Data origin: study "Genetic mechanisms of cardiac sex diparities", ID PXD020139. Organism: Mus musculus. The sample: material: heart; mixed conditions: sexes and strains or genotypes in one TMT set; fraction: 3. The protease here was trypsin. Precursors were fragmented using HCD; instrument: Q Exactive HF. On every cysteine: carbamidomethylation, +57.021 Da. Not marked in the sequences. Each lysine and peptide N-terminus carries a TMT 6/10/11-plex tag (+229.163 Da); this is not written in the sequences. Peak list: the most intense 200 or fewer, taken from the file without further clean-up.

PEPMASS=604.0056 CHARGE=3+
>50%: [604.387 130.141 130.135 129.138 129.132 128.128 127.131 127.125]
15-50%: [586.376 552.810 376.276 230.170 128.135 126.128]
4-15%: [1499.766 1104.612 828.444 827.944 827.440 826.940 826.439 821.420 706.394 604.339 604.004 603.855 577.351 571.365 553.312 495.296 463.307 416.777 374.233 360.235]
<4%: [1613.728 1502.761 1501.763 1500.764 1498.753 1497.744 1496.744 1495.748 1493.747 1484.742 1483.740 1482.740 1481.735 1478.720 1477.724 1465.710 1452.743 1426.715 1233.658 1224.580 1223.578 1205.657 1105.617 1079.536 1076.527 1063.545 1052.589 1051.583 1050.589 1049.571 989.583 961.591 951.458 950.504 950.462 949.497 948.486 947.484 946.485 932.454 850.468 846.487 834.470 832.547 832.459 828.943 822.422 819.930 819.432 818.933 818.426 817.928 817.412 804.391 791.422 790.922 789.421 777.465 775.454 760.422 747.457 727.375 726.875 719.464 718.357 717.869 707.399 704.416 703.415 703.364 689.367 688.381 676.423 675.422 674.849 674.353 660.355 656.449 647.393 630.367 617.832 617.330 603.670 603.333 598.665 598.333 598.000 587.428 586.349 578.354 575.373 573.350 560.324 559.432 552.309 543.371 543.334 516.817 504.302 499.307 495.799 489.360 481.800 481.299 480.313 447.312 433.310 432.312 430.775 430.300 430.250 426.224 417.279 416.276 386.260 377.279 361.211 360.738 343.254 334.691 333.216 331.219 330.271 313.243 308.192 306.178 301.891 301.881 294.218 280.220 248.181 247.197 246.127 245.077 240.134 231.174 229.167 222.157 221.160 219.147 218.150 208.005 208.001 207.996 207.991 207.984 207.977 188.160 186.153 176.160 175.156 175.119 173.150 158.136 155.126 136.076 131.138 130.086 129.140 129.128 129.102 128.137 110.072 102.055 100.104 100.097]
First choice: KCLEDENSK
Confidence in the match: 0.99
Explained intensity: 65%
Protein match: Desmoplakin (Dsp, E9Q557)
Protein positions: 1510-1518
Species: Mus musculus
Measured neutral mass: 1808.995 Da
Residues whose order the peaks leave open: none
Annotation: 376.28 is y_1; 463.31 is y_2; 577.35 is y_3; 706.39 is y_4; 821.42 is y_5; 950.46 is y_6; 1063.55 is y_7; 1223.58 is y_8; 587.43 is b_1; 294.22 is b_1(2+); 747.46 is b_2; 374.23 is b_2(2+); 430.78 is b_3(2+); 989.58 is b_4; 495.30 is b_4(2+); 1104.61 is b_5; 552.81 is b_5(2+); 1233.66 is b_6; 617.33 is b_6(2+); 674.35 is b_7(2+); 717.87 is b_8(2+); 560.32 is y_3-17; 688.38 is y_4-18; 689.37 is y_4-17; 804.39 is y_5-17; 932.45 is y_6-18; 559.43 is a_1; 719.46 is a_2; 832.55 is a_3; 961.59 is a_4; 1205.66 is a_6; 598.00 is precursor-18(3+); 604.00 is precursor(3+); 102.06 is immonium E; 230.17 is cleaved tag; 126.13 is reporter ion; 127.13 is reporter ion; 127.13 is reporter ion; 128.13 is reporter ion; 128.14 is reporter ion; 128.14 is reporter ion; 129.13 is reporter ion; 129.13 is reporter ion; 129.14 is reporter ion; 129.14 is reporter ion; 130.14 is reporter ion; 130.14 is reporter ion; 131.14 is reporter ion; 231.17 is cleaved tag+i; 377.28 is y_1+i; 495.80 is b_4(2+)+i; 553.31 is b_5(2+)+i; 578.35 is y_3+i; 598.33 is precursor-18(3+)+i; 598.67 is precursor-18(3+)+2i; 604.34 is precursor(3+)+i; 617.83 is b_6(2+)+i; 674.85 is b_7(2+)+i; 707.40 is y_4+i; 822.42 is y_5+i; 951.46 is y_6+i; 1105.62 is b_5+i; 1224.58 is y_8+i
Probable second peptide in the scan: MAAEAQK [z=2] - 575.37 is y_3; 703.36 is b_5; 704.42 is y_4; 775.45 is y_5; 846.49 is y_6